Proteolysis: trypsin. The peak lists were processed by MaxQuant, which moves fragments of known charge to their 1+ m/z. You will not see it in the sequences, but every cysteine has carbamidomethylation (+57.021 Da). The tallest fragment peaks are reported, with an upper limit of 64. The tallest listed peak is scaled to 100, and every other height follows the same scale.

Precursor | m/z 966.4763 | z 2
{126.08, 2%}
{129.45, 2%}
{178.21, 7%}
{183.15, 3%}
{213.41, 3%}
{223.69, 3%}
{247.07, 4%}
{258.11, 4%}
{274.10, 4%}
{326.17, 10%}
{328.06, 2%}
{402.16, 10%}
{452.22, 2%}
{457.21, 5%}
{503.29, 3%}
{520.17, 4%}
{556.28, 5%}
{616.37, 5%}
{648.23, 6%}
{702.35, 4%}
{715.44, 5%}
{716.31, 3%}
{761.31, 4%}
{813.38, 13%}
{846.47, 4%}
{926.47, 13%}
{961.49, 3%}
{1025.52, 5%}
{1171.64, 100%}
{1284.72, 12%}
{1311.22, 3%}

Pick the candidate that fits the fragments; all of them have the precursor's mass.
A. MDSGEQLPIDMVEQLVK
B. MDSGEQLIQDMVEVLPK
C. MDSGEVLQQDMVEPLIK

Final answer: A, MDSGEQLPIDMVEQLVK. b and y ions matched: 9 for A, 6 for B and 2 for C.

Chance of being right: 0.99
Peaks accounted for:
| m/z | ion |
|---|---|
| 616.37 | y5 |
| 715.44 | y6 +V |
| 846.47 | y7 +M |
| 1171.64 | y10 +PID |
| 1284.72 | y11 +L |
| 247.07 | b2 +MD |
| 520.17 | b5 +SGE |
| 648.23 | b6 +Q |
| 761.31 | b7 +L |
| 258.11 | int. EQ |
| 274.10 | int. SGE |
| 326.17 | int. PID |
| 402.16 | int. SGEQ |
| 457.21 | int. PIDM |
| 556.28 | int. PIDMV |